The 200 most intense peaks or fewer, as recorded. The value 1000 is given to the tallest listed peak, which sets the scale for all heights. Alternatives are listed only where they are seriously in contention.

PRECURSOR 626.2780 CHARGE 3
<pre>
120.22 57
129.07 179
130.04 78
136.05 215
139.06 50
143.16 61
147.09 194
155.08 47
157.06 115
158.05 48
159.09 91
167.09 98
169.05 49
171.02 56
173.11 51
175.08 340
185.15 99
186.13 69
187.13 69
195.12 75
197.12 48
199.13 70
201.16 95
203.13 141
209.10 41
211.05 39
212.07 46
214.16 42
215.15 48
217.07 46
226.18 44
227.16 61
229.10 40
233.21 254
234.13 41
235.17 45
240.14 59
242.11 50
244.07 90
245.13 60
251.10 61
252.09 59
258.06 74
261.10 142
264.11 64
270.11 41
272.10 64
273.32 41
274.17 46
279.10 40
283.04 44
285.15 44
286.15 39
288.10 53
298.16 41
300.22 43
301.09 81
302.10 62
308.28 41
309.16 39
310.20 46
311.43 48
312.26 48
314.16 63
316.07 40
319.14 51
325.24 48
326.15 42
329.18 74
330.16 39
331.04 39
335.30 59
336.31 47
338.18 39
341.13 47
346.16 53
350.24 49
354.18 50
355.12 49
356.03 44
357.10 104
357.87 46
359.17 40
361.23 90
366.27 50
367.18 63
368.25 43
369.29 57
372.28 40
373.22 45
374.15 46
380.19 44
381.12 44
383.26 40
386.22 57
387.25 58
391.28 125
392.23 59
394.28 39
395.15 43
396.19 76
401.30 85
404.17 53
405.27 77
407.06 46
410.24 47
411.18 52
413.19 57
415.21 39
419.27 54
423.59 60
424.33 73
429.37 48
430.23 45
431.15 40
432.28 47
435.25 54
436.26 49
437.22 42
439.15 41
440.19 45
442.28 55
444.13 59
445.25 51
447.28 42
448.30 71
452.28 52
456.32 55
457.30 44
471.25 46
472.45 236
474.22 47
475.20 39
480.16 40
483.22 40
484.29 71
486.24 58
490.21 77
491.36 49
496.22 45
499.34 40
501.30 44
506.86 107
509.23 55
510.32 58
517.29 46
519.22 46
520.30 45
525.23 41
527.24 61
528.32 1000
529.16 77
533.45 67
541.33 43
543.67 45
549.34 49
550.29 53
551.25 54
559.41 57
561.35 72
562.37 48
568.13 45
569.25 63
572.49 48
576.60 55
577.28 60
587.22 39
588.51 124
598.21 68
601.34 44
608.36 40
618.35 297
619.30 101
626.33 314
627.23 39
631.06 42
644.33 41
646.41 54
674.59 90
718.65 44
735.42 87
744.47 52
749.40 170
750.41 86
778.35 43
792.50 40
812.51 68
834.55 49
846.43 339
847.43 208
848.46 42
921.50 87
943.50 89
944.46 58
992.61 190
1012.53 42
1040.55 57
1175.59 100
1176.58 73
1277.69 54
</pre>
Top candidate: SSSGLATYS(+79.97)PPMGAVSER (95%)
Elemental formula: C75H122N21O31PS
Monoisotopic mass: 1875.8074 Da
Bonds covered: 8 of 17
Source protein: Neurofibromin (Nf1, Q04690)
Position in protein: 858-875
Observed mass: 1875.812 Da
Order not fixed by the main ion series: S1-G4, A6-S9, A14-V15, S16-R18
What each peak is: 136.05 imm. Y, 147.09 a2, 157.06 b2-H2O or y1-H2O, 175.08 b2 or y1, 244.07 b3-H2O, 301.09 b4-H2O, 319.14 b4, 391.28 y3, 432.28 b5, 472.45 y9^2+, 506.86 y10-H3PO4^2+, 561.35 y5, 588.51 y11-H3PO4^2+, 618.35 y6, 619.30 y6 iso1, 674.59 y13-H3PO4^2+, 749.40 y7, 750.41 y7 iso1, 846.43 y8, 847.43 y8 iso1, 943.50 y9, 944.46 y9 iso1, 1012.53 y10-H3PO4, 1175.59 y11-H3PO4, 1176.58 y11-H3PO4 iso1

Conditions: Organism(s): Mus musculus. MS used: Orbitrap Fusion Lumos. Fragment masses are of low resolution, good to about 0.5 m/z.